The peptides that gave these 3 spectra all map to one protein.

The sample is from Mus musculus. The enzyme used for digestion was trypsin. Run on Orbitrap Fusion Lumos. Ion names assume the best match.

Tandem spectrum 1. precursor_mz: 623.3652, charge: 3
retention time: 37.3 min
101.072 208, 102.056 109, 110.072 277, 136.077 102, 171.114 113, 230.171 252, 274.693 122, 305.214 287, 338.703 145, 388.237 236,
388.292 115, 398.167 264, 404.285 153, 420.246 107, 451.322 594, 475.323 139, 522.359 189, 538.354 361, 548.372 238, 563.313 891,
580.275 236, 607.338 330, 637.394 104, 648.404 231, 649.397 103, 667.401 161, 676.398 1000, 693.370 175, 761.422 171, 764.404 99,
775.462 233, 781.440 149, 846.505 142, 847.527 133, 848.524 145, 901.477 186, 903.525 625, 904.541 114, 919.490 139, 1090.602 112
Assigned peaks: y(1) at 451.322, y(2) at 538.354, y(3) at 667.401, y(4) at 781.440, b(3) at 563.313, b(4) at 676.398, b(5) at 775.462, b(6) at 846.505, b(7) at 903.525, a(4) at 648.404, internal VA at 171.114, Imm-E at 102.056, tag ion at 305.214
Top candidate: [TMTpro]-SGNIVAGIANESK[TMTpro], 99%

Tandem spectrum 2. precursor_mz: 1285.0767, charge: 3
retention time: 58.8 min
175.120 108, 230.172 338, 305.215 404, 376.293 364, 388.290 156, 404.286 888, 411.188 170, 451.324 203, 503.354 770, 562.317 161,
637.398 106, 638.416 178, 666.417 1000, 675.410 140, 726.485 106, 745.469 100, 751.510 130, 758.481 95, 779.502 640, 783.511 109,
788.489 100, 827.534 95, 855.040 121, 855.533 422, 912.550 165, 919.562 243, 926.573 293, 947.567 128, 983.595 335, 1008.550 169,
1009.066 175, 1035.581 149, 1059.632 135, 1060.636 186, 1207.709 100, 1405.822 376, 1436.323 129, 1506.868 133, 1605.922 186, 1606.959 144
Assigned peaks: y(1) at 175.120, y(7) at 745.469, y(9) at 947.567, y(10) at 1060.636, y(11) at 1207.709, y(13) at 1405.822, y(14) at 1506.868, y(15) at 1605.922, y(19) 2+ at 1008.550, b(1) at 404.286, b(2) at 503.354, b(3) at 666.417, b(4) at 779.502, b(5) at 926.573, b(6) at 983.595, b(10) 2+ at 855.040, b(11) 2+ at 919.562, a(1) at 376.293, a(3) at 638.416, a(4) at 751.510, internal PPTD at 411.188, internal PPVK[TMTpro] at 726.485, internal PVK[TMTpro]E at 758.481, internal PPVK[TMTpro]E at 855.533, tag ion at 305.215
Top candidate: [TMTpro]-VVYIFGPPVK[TMTpro]EPPTDVTPTFLTTGVLSTLR, 99%

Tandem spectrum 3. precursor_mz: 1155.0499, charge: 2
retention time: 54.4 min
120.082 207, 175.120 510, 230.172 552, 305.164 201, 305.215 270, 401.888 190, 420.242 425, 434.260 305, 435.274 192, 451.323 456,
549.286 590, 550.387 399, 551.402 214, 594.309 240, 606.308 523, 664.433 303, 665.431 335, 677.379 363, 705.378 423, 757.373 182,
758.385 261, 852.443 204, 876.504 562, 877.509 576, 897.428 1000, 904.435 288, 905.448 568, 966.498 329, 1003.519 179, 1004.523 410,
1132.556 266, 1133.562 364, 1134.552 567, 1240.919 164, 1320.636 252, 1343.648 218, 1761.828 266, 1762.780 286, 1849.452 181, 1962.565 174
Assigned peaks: y(1) at 175.120, y(3) at 435.274, y(7) at 897.428, b(1) at 434.260, b(2) at 549.286, b(3) at 606.308, b(4) at 705.378, b(5) at 852.443, b(6) at 966.498, y(2)-NH3 at 305.164, a(4) at 677.379, Imm-F at 120.082, tag ion at 305.215
Top candidate: [TMTpro]-EDGVFNISMDNTC[Carbamidomethyl]SLFR, 99%

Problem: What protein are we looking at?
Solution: GMP synthase [glutamine-hydrolyzing] (Gmps, Q3THK7).

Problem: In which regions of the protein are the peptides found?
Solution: EDGVFNISMDNTCSLFR (125-141), SGNIVAGIANESK (170-182), VVYIFGPPVKEPPTDVTPTFLTTGVLSTLR (560-589).

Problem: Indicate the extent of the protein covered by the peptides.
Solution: Residue count: 60 covered of 693 total (9%).